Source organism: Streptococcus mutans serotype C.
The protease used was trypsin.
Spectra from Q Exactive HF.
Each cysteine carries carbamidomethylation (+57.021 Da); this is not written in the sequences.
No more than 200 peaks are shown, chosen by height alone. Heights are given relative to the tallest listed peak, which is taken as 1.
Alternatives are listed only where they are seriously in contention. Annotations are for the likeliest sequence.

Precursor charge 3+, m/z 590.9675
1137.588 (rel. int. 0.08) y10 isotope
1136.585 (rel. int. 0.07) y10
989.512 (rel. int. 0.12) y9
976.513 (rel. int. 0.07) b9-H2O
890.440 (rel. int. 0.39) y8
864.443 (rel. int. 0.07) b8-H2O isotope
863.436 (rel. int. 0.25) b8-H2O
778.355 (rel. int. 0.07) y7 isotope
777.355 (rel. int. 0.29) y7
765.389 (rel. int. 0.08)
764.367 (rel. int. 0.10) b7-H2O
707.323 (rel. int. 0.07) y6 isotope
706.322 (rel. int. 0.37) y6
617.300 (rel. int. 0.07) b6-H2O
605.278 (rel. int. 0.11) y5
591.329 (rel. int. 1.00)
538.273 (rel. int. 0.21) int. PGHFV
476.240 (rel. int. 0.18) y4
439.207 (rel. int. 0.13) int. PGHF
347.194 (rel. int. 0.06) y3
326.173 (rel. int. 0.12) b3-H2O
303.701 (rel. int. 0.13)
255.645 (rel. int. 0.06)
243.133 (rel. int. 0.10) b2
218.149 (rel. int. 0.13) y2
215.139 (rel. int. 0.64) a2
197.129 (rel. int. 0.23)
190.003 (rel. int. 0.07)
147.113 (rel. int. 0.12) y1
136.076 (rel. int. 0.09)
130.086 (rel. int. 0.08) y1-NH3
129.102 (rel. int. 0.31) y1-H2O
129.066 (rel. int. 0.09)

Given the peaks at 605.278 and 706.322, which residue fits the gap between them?
The interval measures 101.044 and matches threonine (T), residue mass 101.048.

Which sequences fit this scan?
EITPGHFVLATEEEAK - 99%

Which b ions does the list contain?
b2.

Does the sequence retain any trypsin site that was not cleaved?
It has none.